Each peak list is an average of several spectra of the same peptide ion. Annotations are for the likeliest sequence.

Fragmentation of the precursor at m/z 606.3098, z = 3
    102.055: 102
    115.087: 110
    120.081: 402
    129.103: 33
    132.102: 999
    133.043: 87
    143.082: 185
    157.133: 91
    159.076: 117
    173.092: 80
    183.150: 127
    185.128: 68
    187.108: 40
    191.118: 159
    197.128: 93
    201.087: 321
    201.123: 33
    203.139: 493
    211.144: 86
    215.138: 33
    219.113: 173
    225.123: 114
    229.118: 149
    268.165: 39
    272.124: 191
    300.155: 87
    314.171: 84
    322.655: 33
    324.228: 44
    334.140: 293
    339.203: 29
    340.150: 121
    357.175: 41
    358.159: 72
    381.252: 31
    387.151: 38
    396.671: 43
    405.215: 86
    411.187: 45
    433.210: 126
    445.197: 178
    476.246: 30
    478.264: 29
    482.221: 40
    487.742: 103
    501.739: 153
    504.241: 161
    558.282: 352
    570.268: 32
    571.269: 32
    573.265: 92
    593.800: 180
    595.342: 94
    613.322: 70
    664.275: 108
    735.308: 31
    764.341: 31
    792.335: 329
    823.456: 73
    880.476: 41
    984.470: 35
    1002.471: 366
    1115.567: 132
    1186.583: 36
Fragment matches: y1 132.102; y2 203.139; b2 219.113; b3 334.140; b4 433.210; b5 504.241; b6 664.275; b7 735.308; b8 792.335; b10 1002.471; b11 1115.567; b12 1186.583; y2-H2O 185.128; y3-H2O 300.155; y6-H2O 613.322; b10-H2O 984.470; a2 191.118; a4 405.215; a5 476.246; a8 764.341; AA-CO internal 115.087; AA internal 143.082; AE-CO internal 173.092; PL-CO internal 183.150; AE internal 201.087; LD-CO internal 201.123; PL internal 211.144; LD internal 229.118; GPL internal 268.165; AAE internal 272.124; AEL internal 314.171; PLL internal 324.228; AGPL internal 339.203; ELD-H2O internal 340.150; ADVA internal 357.175; ELD internal 358.159; GPLL internal 381.252; PLLAAE internal 595.342; imm. E 102.055; imm. F 120.081; imm. C(cam) 133.043
Proposed peptide: FADVAC(cam)AGPLLAAELDAL
Probability: 0.99
Formula: C81H129N19O26S
Explained intensity: 76%
Source protein: Phosphoglycerate kinase (pgk, P0A799)
Organism: Escherichia coli
Stretches of unproven order: F1-A2, P9-L10, A13-D16

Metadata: The sample comes from Escherichia coli. The peptide ions were fragmented by HCD.